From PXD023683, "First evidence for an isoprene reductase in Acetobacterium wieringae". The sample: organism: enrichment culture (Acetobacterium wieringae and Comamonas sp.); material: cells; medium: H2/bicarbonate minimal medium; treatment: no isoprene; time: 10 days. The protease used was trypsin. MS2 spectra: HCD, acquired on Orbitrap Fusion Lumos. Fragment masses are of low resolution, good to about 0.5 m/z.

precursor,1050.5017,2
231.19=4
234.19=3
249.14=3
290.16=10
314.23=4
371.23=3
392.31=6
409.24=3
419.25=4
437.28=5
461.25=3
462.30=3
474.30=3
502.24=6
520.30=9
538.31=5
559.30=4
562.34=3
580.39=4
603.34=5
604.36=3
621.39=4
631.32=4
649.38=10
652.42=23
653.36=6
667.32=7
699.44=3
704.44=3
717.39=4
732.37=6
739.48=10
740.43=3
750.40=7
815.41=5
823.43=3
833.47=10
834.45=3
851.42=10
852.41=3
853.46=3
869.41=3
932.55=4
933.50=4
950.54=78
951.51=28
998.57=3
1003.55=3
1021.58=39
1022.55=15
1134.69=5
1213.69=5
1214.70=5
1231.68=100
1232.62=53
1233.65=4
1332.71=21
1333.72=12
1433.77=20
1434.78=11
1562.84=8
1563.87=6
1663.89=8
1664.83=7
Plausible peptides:
- TGMFTETTPIAPNSPYSASK | almost certain, 99%
Molecular formula: C92H142N22O32S
Calculated monoisotopic mass: 2098.9881 Da
Precursor error: +0.3 ppm
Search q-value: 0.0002
Observed mass: 2098.989 Da
Order not fixed by the main ion series: T1-M3, P15-Y16, S17-A18, S19-K20
Interpreted peaks: {"y2": 234.19, "b3": 290.16, "y4": 392.31, "a4": 409.24, "b4-18": 419.25, "b4": 437.28, "b5-18": 520.30, "b6-18": 649.38, "y6": 652.42, "y6 isotope": 653.36, "b6": 667.32, "y14^2+": 717.39, "y7": 739.48, "b7-18": 750.40, "b8-18": 851.42, "y8": 853.46, "b8": 869.41, "y9-18": 932.55, "y9-17": 933.50, "y9": 950.54, "y9 isotope": 951.51, "y10-18": 1003.55, "y10": 1021.58, "y10 isotope": 1022.55, "y11": 1134.69, "y12-18": 1213.69, "y12-17": 1214.70, "y12": 1231.68, "y12 isotope": 1232.62, "y13": 1332.71, "y13 isotope": 1333.72, "y14": 1433.77, "y14 isotope": 1434.78, "y15": 1562.84, "y15 isotope": 1563.87, "y16": 1663.89, "y16 isotope": 1664.83}